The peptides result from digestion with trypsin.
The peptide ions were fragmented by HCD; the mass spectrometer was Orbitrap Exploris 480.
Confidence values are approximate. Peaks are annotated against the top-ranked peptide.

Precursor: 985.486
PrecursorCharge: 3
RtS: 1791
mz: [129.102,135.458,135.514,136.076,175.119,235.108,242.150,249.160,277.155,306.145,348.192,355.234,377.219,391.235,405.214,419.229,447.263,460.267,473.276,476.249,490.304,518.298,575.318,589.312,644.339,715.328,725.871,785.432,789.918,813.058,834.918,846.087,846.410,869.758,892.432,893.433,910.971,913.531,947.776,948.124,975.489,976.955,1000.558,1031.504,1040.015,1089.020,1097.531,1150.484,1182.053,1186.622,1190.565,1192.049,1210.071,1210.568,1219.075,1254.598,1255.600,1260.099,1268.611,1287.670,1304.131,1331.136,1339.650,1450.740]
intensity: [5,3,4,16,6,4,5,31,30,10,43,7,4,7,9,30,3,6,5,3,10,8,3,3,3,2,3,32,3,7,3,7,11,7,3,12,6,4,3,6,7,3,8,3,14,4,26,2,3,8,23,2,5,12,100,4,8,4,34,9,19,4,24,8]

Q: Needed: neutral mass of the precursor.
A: 2953.436 Da, calculated as (m/z − 1.00728) × 3.

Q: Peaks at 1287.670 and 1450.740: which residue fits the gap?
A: A gap of 163.070 fits tyrosine (Y), residue mass 163.063.

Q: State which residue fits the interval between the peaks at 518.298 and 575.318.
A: Delta = 57.020; match: glycine (G) (residue mass 57.021).

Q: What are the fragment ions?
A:
175.12,y1 +R
460.27,y3 +WV
589.31,y4 +E
785.43,y6 +PV
913.53,y7 +K
1000.56,y8 +S
1186.62,y10 +GE
1287.67,y11 +T
644.34,y11^2
1450.74,y12 +Y
725.87,y12^2
789.92,y13^2 +K
910.97,y15^2 +NQ
975.49,y16^2 +E
1040.02,y17^2 +E
1097.53,y18^2 +D
1190.57,y19^2 +W
1219.08,y20^2 +G
1268.61,y21^2 +V
1304.13,y22^2 +A
869.76,y22^3
1339.65,y23^2 +A
893.43,y23^3
277.16,b2 +LY
348.19,b3 +A
419.23,b4 +A
518.30,b5 +V
575.32,b6 +G
1031.50,y17-NH3^2
1089.02,y18-NH3^2
1182.05,y19-NH3^2
1210.07,y20-H2O^2
1210.57,y20-NH3^2
1260.10,y21-NH3^2
1331.14,y23-NH3^2
249.16,a2
391.24,a4
490.30,a5
235.11,int YA
242.15,int AAV
306.15,int YAA
405.21,int YAAV
136.08,Imm-Y

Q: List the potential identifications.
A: LYAAVGWDEENQKYTGESKPVEWVR - very high